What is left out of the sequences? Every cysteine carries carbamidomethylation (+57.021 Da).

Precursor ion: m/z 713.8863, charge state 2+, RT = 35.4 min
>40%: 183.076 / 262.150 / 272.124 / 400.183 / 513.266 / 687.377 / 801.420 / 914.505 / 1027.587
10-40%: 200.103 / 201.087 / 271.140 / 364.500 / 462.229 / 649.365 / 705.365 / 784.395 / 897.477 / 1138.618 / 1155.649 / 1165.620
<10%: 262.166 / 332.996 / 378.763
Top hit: [Acetyl]-SAAQLLNPKAESR
Certainty: almost certain, 99%
Lower-ranked matches: none close
PTMs: acetylation on the N-terminus | Chemical formula: C60H103N19O21 | Calculated monoisotopic mass: 1425.7576 Da | Error: +0.3 ppm | Explained intensity: 96% | Bond coverage: 9 of 12 | Protein: T-complex protein 1 subunit zeta (CTHT_0019120, G0S2Z9) | Location: 2-14 | Protein's organism: Chaetomium thermophilum | Neutral mass: 1425.758 Da
Identified fragments: [(262.150, "y2"), (462.229, "y4"), (687.377, "y6"), (801.420, "y7"), (914.505, "y8"), (1027.587, "y9"), (1155.649, "y10"), (649.365, "y12²⁺"), (201.087, "b2"), (272.124, "b3"), (400.183, "b4"), (513.266, "b5"), (1165.620, "b11"), (784.395, "y7-NH3"), (897.477, "y8-NH3"), (1138.618, "y10-NH3"), (183.076, "b2-H2O"), (705.365, "precursor-NH3²⁺"), (200.103, "internal AQ"), (271.140, "internal AAQ")]

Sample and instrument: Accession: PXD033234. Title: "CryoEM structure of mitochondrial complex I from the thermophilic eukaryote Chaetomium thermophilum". Taxon: Thermochaetoides thermophila. Conditions of this sample: material: purified mitochondrial complex I. Proteins were proteolysed with trypsin. Instrument: Orbitrap Fusion Lumos (fragmentation by HCD).